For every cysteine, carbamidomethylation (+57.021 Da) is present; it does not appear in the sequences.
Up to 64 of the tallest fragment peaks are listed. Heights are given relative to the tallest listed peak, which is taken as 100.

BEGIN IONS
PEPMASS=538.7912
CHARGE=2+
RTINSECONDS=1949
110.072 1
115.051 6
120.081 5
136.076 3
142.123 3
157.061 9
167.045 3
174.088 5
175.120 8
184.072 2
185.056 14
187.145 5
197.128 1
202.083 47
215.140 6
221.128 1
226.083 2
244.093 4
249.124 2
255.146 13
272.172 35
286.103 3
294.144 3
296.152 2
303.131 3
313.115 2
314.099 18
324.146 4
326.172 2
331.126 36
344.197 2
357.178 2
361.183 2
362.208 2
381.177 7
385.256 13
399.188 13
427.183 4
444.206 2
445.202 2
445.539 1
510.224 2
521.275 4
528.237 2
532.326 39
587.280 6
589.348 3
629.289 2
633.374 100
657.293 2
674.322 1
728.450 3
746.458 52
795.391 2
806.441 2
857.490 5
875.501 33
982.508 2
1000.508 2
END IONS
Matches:
1) SNELTFIPR, almost certain
Explained intensity: 84%
Protein match: Immunoglobulin superfamily containing leucine-rich repeat protein (ISLR, O14498)
Residues: 131-139
Residues whose order the peaks leave open: S1-N2
Annotated peaks: y1 = 175.12 | y2 = 272.17 | y3 = 385.26 | y4 = 532.33 | y5 = 633.37 | y6 = 746.46 | y7 = 875.50 | b2 = 202.08 | b3 = 331.13 | b4 = 444.21 | y2-17 = 255.15 | y6-18 = 728.45 | y7-18 = 857.49 | b2-18 = 184.07 | b2-17 = 185.06 | b3-18 = 313.12 | b3-17 = 314.10 | b4-17 = 427.18 | b6-18 = 674.32 | a2 = 174.09 | a3 = 303.13 | internal-LT-28 = 187.15 | internal-LT-18 = 197.13 | internal-LT = 215.14 | internal-TF-28 = 221.13 | internal-NE-18 = 226.08 | internal-NE = 244.09 | internal-TF = 249.12 | internal-LTF-18 = 344.20 | internal-NEL = 357.18 | internal-LTF = 362.21 | imm. F = 120.08

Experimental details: Origin (species): Homo sapiens. Acquired with HCD fragmentation.